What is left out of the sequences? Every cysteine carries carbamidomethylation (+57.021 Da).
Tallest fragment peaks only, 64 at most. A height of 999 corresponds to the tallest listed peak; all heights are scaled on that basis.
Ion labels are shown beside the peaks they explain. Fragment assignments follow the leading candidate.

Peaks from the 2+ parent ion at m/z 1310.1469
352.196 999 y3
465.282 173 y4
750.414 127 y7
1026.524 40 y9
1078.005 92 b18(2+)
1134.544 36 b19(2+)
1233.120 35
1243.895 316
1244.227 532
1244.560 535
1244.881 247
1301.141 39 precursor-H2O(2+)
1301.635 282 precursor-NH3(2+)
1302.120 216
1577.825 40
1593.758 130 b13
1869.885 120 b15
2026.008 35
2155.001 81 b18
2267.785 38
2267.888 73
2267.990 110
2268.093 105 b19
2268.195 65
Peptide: AIQCHNKQELEELFEGVELPVH (60%)
Observed mass: 2618.279 Da

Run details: organism=Pseudomonas putida KT2440. The sample: strain: PaW85 (KT2440 isogenic); material: whole cells; genotype: rluA deletion; medium: M9 glucose + casamino acids; time: mid-log phase. Digestion enzyme: trypsin. Spectra were acquired on LTQ Orbitrap XL.